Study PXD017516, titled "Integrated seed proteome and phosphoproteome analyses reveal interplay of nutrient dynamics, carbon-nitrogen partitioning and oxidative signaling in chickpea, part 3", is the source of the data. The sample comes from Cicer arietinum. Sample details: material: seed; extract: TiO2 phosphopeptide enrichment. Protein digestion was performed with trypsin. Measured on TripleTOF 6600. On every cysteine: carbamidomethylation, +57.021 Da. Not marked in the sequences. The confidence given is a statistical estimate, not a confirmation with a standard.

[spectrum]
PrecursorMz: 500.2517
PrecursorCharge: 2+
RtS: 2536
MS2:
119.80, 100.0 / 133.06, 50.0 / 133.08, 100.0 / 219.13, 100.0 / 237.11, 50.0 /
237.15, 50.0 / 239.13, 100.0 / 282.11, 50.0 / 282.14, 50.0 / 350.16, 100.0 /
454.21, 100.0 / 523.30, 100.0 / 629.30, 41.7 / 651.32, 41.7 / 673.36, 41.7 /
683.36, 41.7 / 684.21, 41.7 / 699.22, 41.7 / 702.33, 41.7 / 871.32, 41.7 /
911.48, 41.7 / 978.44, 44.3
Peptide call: no reliable match